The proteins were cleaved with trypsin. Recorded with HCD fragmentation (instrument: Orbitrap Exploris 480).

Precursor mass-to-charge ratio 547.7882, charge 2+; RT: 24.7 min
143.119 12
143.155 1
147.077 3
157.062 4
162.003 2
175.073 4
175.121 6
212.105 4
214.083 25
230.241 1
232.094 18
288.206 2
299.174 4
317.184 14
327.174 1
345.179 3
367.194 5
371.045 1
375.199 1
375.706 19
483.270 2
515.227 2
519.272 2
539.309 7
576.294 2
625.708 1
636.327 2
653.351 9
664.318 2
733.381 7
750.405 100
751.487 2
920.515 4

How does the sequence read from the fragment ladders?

The precursor ion at m/z 547.7882 carries charge 2+, so its neutral mass is 1093.562 Da.

Series: y; read from: C-terminus; start: water plus a proton (19.018):
y1 175.121: +156.103 = R
y2 288.206: +113.085 = L/I
y? 539.309: +251.103 = a gap consistent with H + N
y? 653.351: +114.042 = N
y? 750.405: +97.054 = P
y? 920.515: +170.110 = a gap consistent with A + V, or G + L/I
The last y ion falls 174.05 short of MH+, which corresponds to a gap consistent with S + S

Starting from a proton (1.007), the b series reads from the N-terminus:
b2 175.073: +174.066 = a gap consistent with S + S
b3 232.094: +57.021 = G
b4 345.179: +113.085 = L/I

These singly charged ions give only part of the sequence: [174.066]GLPN[251.103]LR. Each L may be isoleucine.

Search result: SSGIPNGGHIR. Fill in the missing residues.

The gap of 174.066 is SS, calculated 174.064.
The gap of 251.103 is GGH, calculated 251.102.
Total: 1093.563 Da calculated, 1093.562 Da from the precursor.

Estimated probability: 99%
Marked peaks: 750.405 y7 | 214.083 b3-H2O | 375.706 y7^2 | 232.094 b3 | 317.184 a4 | 653.351 y6 | 539.309 y5 | 733.381 y7-NH3 | 175.121 y1 | 367.194 y7-NH3^2 | 920.515 y9 | 212.105 internal PN | 157.062 b2-H2O | 175.073 b2 | 147.077 a2 | 345.179 b4 | 288.206 y2 | 636.327 y6-NH3 | 576.294 internal PNGGHI